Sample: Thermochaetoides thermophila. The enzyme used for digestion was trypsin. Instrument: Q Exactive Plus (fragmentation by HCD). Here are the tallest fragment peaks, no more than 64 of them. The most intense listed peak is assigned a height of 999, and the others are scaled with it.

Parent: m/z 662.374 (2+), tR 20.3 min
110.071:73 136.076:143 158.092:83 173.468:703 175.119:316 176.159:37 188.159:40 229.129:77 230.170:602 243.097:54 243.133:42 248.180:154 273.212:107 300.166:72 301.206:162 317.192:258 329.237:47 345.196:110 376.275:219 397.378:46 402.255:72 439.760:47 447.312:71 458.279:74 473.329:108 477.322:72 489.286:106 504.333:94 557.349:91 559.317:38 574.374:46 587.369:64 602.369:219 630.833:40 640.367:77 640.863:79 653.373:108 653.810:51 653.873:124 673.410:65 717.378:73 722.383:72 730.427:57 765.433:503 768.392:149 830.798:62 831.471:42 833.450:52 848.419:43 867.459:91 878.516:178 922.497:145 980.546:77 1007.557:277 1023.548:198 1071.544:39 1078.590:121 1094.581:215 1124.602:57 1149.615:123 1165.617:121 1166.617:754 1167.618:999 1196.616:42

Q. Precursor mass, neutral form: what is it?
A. The expression (m/z − 1.00728) × 2 evaluates to 1322.733 Da.

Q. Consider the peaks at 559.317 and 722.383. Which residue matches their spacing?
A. The gap equals 163.066 and corresponds to tyrosine (Y), which has a residue mass of 163.063.

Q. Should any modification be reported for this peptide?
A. Yes, the peptide is modified: a TMT 6/10/11-plex tag on the N-terminus.

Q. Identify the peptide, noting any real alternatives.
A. {"(+229.16)-ATSLYLEAAR": 0.99}

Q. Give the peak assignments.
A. cleaved tag = 230.170 | b5 = 765.433 | y1 = 175.119 | b7 = 1007.557 | y3 = 317.192 | b4 = 602.369 | y9 = 1023.548 | b6 = 878.516 | b1 = 301.206 | y8 = 922.497 | Y immonium = 136.076 | parent-H2O++ isotope = 653.873 | b8 = 1078.590 | parent-H2O++ = 653.373 | a1 = 273.212 | b3 = 489.286 | y1-NH3 = 158.092 | y2-NH3 = 229.129 | y6 = 722.383 | b2 = 402.255 | y3-NH3 = 300.166 | a4 = 574.374 | y5 = 559.317

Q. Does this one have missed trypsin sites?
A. No.

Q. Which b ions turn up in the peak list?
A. b1, b2, b3, b4, b5, b6, b7 and b8.

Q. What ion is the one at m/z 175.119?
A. m/z: 175.119 | Ion: y1 | Description: the last residue (R), charge 1+